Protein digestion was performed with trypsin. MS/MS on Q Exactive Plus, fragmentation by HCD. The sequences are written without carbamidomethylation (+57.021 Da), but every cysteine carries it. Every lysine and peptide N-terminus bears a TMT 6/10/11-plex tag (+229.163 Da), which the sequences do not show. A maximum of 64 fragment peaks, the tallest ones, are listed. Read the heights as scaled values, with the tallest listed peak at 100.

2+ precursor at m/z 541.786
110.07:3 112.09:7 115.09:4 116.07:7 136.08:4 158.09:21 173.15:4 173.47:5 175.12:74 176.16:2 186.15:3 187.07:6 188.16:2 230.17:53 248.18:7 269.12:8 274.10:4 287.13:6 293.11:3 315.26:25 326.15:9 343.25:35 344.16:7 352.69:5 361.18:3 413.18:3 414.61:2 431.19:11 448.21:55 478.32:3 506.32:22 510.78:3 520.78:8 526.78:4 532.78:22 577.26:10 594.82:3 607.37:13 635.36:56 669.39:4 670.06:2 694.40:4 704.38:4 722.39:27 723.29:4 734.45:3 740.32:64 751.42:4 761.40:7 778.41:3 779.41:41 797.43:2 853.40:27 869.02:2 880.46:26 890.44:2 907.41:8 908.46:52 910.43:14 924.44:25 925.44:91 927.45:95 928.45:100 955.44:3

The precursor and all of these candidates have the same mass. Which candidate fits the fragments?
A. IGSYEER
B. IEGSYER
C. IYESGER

(C)

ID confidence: 0.99
Interpreted peaks: y1 at 175.12, y3 at 361.18, y4 at 448.21, y5 at 577.26, y6 at 740.32, b1 at 343.25, b2 at 506.32, b3 at 635.36, b4 at 722.39, b5 at 779.41, b6 at 908.46, y1-17 at 158.09, y2-17 at 287.13, y3-17 at 344.16, y4-17 at 431.19, y6-17 at 723.29, b4-18 at 704.38, b5-18 at 761.40, b6-18 at 890.44, a1 at 315.26, a2 at 478.32, a3 at 607.37, a4 at 694.40, a5 at 751.42, a6 at 880.46, precursor-18^2 at 532.78, int. GE at 187.07, int. ESG at 274.10, int. YE at 293.11, imm R-17 at 112.09, imm Y at 136.08, tag ion at 230.17